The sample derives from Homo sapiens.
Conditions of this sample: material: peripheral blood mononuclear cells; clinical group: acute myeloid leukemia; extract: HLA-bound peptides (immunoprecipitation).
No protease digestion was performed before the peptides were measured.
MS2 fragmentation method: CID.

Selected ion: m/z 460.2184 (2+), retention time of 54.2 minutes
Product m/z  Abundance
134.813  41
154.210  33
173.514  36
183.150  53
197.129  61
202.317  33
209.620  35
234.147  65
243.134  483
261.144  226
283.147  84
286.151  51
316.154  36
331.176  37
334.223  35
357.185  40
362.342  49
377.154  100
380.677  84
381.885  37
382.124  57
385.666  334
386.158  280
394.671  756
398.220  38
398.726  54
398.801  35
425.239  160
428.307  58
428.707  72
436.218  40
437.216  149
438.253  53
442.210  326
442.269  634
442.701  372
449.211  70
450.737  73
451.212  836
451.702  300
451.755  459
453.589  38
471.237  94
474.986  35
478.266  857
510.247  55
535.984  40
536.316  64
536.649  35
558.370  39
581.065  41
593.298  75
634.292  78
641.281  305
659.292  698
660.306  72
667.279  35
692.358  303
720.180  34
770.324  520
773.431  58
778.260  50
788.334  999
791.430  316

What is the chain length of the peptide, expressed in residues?
The peptide has 8 residues.

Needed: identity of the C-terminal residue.
L/I, leucine or isoleucine.

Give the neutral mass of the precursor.
918.422 Da, found by subtracting 1.00728 from the m/z and multiplying the difference by 2.

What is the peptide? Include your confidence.
ERANGMEL 99%

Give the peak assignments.
b7+: 788.33
precursor-H2O++: 451.21
b7++: 394.67
b6+: 659.29
b7-H2O+: 770.32
y2-H2O+: 243.13
b7-H2O++: 385.67
b6-H2O+: 641.28
precursor-NH3++: 451.70
b7-NH3++: 386.16
y2+: 261.14
b4+: 471.24
y6+: 634.29
y4+: 449.21
b5-H2O+: 510.25
b2+: 286.15
b3+: 357.19
Probable co-eluting peptide: KVVDPFSK [z=2] - y2+ 234.15, b4+ 442.27, y4+ 478.27, y6+ 692.36, y7+ 791.43